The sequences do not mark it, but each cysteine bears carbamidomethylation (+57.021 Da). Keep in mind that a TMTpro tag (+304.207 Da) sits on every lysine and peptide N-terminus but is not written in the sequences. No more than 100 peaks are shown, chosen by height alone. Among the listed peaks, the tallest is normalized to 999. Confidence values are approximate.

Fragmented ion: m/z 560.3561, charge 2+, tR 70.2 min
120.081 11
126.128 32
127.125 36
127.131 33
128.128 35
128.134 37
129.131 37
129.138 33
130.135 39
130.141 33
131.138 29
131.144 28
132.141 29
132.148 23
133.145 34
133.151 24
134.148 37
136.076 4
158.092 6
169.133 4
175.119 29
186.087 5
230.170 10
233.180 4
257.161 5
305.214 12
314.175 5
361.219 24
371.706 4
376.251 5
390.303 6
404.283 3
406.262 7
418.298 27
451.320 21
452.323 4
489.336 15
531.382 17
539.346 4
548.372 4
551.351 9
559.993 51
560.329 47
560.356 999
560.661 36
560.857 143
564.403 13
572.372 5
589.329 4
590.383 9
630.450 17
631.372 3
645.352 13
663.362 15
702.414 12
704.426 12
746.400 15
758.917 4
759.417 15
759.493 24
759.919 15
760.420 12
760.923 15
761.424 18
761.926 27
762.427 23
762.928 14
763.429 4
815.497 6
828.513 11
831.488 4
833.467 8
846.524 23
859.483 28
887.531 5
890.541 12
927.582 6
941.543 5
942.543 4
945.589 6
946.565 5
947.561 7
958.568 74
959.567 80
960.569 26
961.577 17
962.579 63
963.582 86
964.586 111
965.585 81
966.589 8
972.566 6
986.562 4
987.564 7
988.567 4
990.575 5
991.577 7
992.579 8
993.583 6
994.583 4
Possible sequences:
  LLVESVR (99%)
Theoretical neutral mass: 1118.6984 Da
Cleavages seen: 6 of 6
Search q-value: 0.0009
Source protein: CAP-Gly domain-containing linker protein 2 (CLIP2, Q9UDT6)
Species: Homo sapiens
Residues whose order the peaks leave open: none
Assigned peaks:
175.12	y1+
361.22	y3+
589.33	y5+
702.41	y6+
418.30	b1+
531.38	b2+
630.45	b3+
759.49	b4+
846.52	b5+
945.59	b6+
158.09	y1-NH3+
257.16	y2-NH3+
828.51	b5-H2O+
927.58	b6-H2O+
390.30	a1+
551.35	precursor-H2O++
560.36	precursor++
305.21	whole tag
126.13	tag reporter
127.13	tag reporter
127.13	tag reporter
128.13	tag reporter
128.13	tag reporter
129.13	tag reporter
129.14	tag reporter
130.14	tag reporter
130.14	tag reporter
131.14	tag reporter
131.14	tag reporter
132.14	tag reporter
132.15	tag reporter
133.15	tag reporter
133.15	tag reporter
134.15	tag reporter
560.86	precursor++ M+1

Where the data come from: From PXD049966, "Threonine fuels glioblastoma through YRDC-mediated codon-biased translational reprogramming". The sample is from Homo sapiens. Experimental condition: strain: GSC456; material: glioblastoma stem cells; health: glioblastoma; fraction: 04. enzyme=trypsin. The peptide ions were fragmented by HCD; the mass spectrometer was Orbitrap Fusion Lumos.